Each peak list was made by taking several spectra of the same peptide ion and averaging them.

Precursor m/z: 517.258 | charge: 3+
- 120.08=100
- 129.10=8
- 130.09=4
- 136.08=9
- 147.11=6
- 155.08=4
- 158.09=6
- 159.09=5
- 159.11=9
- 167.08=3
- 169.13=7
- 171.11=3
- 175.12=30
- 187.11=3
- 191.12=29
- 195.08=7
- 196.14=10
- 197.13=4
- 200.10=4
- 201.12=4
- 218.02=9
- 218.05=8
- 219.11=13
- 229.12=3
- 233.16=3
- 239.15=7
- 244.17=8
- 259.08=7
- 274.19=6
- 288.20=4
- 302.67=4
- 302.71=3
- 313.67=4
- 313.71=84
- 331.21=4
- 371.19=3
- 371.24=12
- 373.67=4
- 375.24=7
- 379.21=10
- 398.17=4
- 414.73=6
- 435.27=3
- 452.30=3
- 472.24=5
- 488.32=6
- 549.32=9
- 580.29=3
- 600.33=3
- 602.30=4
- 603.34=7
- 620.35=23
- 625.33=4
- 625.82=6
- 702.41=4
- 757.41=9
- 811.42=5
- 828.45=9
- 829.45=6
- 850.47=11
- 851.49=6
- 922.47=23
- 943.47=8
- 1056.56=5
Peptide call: FAQM(+15.99)LDAHANFLR - 0.99
Modified residues: oxidation on M4; Elemental formula: C69H104N20O19S; Calculated monoisotopic mass: 1548.7507 Da; Share of listed intensity explained: 47%; Cleavages seen: 11 of 12; Species: Escherichia coli; Order not fixed by the main ion series: F1-A2
Interpreted peaks:
mz,ion
120.08,F immonium
158.09,y1-NH3
175.12,y1
191.12,a2
200.10,int(AQ)
201.12,int(LD-CO)
219.11,b2
229.12,int(LD)
288.20,y2
379.21,y6++
414.73,y7++
435.27,y3
472.24,y8++
549.32,y4
602.30,y10++
620.35,y5
757.41,y6
811.42,y7-NH3
828.45,y7
829.45,y7 isotope
943.47,y8
1056.56,y9

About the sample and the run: This one is from Escherichia coli. Ion dissociation was performed by HCD.